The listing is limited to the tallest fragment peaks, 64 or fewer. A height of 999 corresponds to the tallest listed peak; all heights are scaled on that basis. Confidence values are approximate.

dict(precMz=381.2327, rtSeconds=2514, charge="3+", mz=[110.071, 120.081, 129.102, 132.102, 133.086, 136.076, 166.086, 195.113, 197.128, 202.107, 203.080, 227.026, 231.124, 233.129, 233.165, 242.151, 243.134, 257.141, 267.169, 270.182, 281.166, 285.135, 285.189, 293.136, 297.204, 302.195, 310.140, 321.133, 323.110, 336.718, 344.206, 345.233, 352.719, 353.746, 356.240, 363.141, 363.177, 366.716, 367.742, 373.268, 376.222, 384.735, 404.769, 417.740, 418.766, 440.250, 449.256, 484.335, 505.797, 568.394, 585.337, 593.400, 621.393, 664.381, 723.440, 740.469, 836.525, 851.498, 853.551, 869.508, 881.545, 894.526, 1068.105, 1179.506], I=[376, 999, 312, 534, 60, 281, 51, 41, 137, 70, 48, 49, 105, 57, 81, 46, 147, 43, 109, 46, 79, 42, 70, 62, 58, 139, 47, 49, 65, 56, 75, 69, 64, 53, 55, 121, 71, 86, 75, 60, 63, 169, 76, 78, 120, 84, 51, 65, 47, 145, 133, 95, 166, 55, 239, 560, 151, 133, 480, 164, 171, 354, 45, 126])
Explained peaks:
ion	m/z
y1 +L	132.10
b3 +KRA	356.24
b4 +K	484.34
b5 +H	621.39
b6 2+ +F	384.74
b7 +L	881.55
b8 2+ +E	505.80
y2-H2O	243.13
b5-H2O 2+	302.20
b6-NH3 2+	376.22
a5	593.40
a7	853.55
imm(H)	110.07
imm(F)	120.08
Leading candidate: KRAKHFLEL 0.99
Calculated monoisotopic mass: 1140.6768 Da; Precursor mass error: -0.4 ppm; Explained intensity: 40%; Bond coverage: 6 of 8; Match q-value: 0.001; Measured neutral mass: 1140.676 Da; Stretches of unproven order: K1-A3

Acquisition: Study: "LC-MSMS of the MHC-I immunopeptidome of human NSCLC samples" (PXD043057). In terms of species, the sample is from Homo sapiens. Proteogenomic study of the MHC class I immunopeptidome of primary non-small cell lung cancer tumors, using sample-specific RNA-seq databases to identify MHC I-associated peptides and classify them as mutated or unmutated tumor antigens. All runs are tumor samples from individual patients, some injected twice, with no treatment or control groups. Sample conditions: material: lung tumor tissue; clinical group: non-small cell lung carcinoma; extract: MHC class I immunoprecipitation (W6/32), eluted peptides. A protease was not used on the sample before the peptides were measured. Spectra were acquired on orbitrap.